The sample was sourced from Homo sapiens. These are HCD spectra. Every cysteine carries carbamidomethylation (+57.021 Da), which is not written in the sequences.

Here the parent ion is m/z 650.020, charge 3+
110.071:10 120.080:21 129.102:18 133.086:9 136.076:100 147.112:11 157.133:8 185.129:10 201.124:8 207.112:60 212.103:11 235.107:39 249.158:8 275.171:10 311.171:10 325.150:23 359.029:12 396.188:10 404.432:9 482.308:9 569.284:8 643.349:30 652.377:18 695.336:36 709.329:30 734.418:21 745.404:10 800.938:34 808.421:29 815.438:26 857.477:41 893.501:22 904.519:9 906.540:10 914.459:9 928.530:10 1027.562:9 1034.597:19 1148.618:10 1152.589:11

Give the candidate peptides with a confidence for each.
YAITTLHNLLLYQEGAK (prob. 99%)

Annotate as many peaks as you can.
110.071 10 immonium H
120.080 21 ?
129.102 18 y1-H2O
133.086 9 ?
136.076 100 immonium Y
147.112 11 y1
157.133 8 AI-CO internal
185.129 10 AI internal
201.124 8 y2-NH3
207.112 60 a2
212.103 11 ?
235.107 39 b2
249.158 8 ?
275.171 10 y3
311.171 10 ?
325.150 23 ?
359.029 12 ?
396.188 10 ?
404.432 9 ?
482.308 9 ?
569.284 8 ?
643.349 30 y11++
652.377 18 ?
695.336 36 y6
709.329 30 ?
734.418 21 ?
745.404 10 ?
800.938 34 y14++
808.421 29 y7
815.438 26 ?
857.477 41 y15++
893.501 22 ?
904.519 9 ?
906.540 10 ?
914.459 9 b8
928.530 10 ?
1027.562 9 b9
1034.597 19 y9
1148.618 10 y10
1152.589 11 ?

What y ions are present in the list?
y1, y3, y6, y7, y9, y10, y11, y14 and y15.